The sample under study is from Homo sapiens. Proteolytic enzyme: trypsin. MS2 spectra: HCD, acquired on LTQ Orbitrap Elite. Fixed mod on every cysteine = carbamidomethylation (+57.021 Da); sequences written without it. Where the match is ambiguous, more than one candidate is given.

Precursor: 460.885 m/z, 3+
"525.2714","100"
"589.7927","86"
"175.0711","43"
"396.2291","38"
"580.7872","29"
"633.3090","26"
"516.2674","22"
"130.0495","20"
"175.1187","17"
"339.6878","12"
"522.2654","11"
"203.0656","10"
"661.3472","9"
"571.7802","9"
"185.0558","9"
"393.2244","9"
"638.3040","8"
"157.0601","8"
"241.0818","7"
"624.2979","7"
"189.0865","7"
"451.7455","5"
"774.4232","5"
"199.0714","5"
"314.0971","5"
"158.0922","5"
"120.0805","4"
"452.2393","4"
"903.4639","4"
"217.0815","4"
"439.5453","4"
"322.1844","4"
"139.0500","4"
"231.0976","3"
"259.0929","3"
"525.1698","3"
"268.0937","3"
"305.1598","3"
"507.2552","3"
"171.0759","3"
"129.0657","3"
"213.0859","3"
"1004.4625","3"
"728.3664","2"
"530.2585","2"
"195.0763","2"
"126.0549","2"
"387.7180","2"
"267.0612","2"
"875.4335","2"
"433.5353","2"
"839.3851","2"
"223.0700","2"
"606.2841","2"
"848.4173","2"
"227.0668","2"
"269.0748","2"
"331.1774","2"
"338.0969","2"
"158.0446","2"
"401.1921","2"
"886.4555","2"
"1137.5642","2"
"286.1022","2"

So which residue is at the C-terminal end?
Arginine (R)

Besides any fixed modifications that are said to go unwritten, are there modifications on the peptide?
No, none to report.

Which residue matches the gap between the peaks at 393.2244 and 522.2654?
The gap amounts to 129.0410; the matching residue is glutamate (E) at residue mass 129.0426.

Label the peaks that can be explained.
mz,ion
120.0805,Imm-F
158.0922,y1-NH3
175.0711,a2
175.1187,y1
185.0558,b2-H2O
189.0865,internal SE-CO
199.0714,internal SE-H2O
203.0656,b2
217.0815,internal SE
231.0976,internal EE-CO
241.0818,internal EE-H2O
259.0929,internal EE
305.1598,y2-NH3
314.0971,b3-H2O
322.1844,y2
331.1774,y5-NH3²⁺
339.6878,y5²⁺
387.7180,y6-NH3²⁺
393.2244,y3
396.2291,y6²⁺
451.7455,y7-H2O²⁺
452.2393,y7-NH3²⁺
516.2674,y8-H2O²⁺
522.2654,y4
525.2714,y8²⁺
580.7872,y9-H2O²⁺
589.7927,y9²⁺
624.2979,y10-H2O²⁺
633.3090,y10²⁺
661.3472,y5-NH3
774.4232,y6-NH3
903.4639,y7-NH3

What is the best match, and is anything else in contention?
- DSEEEIREAFR (confidence 0.99)